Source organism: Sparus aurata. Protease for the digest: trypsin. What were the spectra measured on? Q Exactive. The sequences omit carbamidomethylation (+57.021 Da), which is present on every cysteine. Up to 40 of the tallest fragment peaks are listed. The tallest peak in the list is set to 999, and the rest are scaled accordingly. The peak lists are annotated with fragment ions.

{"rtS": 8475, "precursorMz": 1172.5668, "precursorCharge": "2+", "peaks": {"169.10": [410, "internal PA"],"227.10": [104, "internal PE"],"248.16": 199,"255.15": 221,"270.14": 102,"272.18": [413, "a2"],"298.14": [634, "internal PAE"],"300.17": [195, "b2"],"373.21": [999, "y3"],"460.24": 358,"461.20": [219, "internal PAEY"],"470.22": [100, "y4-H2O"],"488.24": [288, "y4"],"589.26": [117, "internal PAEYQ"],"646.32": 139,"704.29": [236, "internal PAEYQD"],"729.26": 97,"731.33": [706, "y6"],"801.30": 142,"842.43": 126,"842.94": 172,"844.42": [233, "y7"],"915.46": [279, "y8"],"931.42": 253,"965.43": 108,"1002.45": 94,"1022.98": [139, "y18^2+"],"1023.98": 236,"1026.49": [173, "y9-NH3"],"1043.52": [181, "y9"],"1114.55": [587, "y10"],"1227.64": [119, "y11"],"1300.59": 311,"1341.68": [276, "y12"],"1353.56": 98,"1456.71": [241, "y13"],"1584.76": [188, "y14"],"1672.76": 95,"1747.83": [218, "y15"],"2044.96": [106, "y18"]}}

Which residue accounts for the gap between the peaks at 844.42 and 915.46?
They sit 71.04 apart, and that matches alanine (A) (residue mass 71.04).

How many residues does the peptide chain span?
20 residues in total.

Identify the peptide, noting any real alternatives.
WLPAEYQDNIAQAIGWDPEK
Assignment confidence: confident, 99%

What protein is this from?
Eosinophil peroxidase-like (LOC115581872, A0A671V297), residues 170 to 189.

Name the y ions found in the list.
y3, y4, y6, y7, y8, y9, y10, y11, y12, y13, y14, y15 and y18.

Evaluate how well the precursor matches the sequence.
Using the theoretical m/z of 1172.5659, one obtains an error of +0.8 ppm.

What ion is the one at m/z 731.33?
m/z 731.33 is identified as y6, representing the last 6 residues (GWDPEK), charge 1+.